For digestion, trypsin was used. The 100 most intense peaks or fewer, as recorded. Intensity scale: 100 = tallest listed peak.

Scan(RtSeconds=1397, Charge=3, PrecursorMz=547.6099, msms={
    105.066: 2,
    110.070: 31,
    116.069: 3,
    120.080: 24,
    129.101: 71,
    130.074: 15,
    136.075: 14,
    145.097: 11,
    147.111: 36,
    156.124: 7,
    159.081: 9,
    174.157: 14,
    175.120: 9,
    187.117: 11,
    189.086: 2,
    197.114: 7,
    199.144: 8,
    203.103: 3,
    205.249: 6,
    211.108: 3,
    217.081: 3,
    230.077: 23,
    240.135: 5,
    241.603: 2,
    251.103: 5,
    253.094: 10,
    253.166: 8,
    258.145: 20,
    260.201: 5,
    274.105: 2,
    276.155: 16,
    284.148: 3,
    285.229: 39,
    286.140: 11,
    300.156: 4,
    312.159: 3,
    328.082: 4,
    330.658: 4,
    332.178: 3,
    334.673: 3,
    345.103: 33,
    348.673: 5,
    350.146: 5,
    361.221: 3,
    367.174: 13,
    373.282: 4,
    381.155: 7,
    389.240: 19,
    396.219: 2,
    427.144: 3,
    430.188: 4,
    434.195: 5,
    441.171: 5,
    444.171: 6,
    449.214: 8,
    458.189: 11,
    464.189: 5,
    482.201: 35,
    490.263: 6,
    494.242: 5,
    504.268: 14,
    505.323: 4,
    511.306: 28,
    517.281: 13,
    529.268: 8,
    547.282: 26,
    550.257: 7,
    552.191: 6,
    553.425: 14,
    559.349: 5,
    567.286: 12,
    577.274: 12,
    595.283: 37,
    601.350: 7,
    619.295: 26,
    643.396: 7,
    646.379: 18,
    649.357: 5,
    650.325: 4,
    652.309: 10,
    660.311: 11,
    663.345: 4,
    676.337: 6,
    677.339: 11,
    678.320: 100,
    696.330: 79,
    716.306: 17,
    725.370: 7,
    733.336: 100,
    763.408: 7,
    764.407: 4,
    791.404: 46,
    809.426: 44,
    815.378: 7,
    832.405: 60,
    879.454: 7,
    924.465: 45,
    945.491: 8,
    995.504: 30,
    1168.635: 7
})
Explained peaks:
| m/z | ion |
|---|---|
| 147.111 | y1 |
| 276.155 | y2 |
| 389.240 | y3 |
| 504.268 | y4 |
| 619.295 | y5 |
| 733.336 | y6 |
| 832.405 | y7 |
| 945.491 | y8 |
| 367.174 | b4 |
| 482.201 | b5 |
| 241.603 | b5^2+ |
| 595.283 | b6 |
| 696.330 | b7 |
| 348.673 | b7^2+ |
| 809.426 | b8 |
| 258.145 | y2-H2O |
| 716.306 | y6-NH3 |
| 815.378 | y7-NH3 |
| 464.189 | b5-H2O |
| 577.274 | b6-H2O |
| 678.320 | b7-H2O |
| 791.404 | b8-H2O |
| 567.286 | a6 |
| 230.077 | internal ND |
| 253.094 | internal HD |
| 345.103 | internal NDD |
| 381.155 | internal GAHD |
| 444.171 | internal VNDD |
| 458.189 | internal NDDL |
| 110.070 | H immonium |
Top hit: TGAHDLTIVNDDLEK (confidence 99%)
Modified residues: none
Calculated monoisotopic mass: 1639.8053 Da
Mass error: +1.5 ppm
Matched intensity: 55%
Backbone bonds with an ion: 11 of 14
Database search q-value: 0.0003
Order not shown by the fragments: T1-H4